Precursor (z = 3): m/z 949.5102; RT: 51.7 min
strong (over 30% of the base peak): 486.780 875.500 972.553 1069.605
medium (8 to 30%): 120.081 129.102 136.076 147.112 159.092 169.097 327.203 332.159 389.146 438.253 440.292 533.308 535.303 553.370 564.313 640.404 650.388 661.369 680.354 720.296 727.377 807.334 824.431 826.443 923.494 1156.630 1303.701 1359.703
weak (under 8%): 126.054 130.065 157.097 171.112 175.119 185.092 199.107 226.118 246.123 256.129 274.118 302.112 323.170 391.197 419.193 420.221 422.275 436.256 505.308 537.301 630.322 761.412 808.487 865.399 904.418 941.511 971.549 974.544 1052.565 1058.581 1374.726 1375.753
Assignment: PTKLLSPAYSWDLAFSPPPQIQYVK - confident
Modified residues: none; Elemental formula: C137H204N30O36; Calculated monoisotopic mass: 2845.5055 Da; Precursor mass error: +1.2 ppm; Intensity explained: 88%; Cleavages seen: 18 of 24; Neutral mass: 2845.509 Da; Order taken from the database: P1-T2, P7-A8, W11-D12, P19-Q20, Q22-V24
Ions assigned: {"120.08": "immonium F", "129.10": "y1-H2O", "136.08": "immonium Y", "147.11": "y1", "157.10": "internal-SP-CO", "159.09": "immonium W", "169.10": "internal-PA", "171.11": "a2", "185.09": "internal-SP", "199.11": "b2", "226.12": "internal-PQ", "246.12": "internal-SW-CO", "256.13": "internal-SPA", "274.12": "internal-SW", "302.11": "internal-WD", "323.17": "internal-PPQ", "327.20": "b3", "332.16": "internal-PAY", "389.15": "internal-SWD", "391.20": "internal-QYV", "419.19": "internal-SPAY", "420.22": "internal-PPPQ", "422.28": "b4-H2O", "436.26": "internal-PPQI", "438.25": "y7²⁺", "440.29": "b4", "486.78": "y8²⁺", "533.31": "internal-PPPQI", "535.30": "y9²⁺", "537.30": "y4", "553.37": "b5", "564.31": "internal-PPQIQ", "630.32": "internal-PQIQY", "640.40": "b6", "650.39": "y5", "661.37": "internal-PPPQIQ", "680.35": "b12²⁺", "720.30": "internal-PAYSWD", "727.38": "internal-PPQIQY", "761.41": "y6-NH3", "808.49": "b8", "875.50": "y7", "971.55": "b9", "972.55": "y8", "1052.57": "y9-NH3", "1058.58": "b10", "1069.61": "y9", "1156.63": "y10", "1303.70": "y11", "1359.70": "b12", "1374.73": "y12"}

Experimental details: Conditions of this sample: run type: standard. Fragmentation by HCD. No biological sample was used; the peptides were synthesised.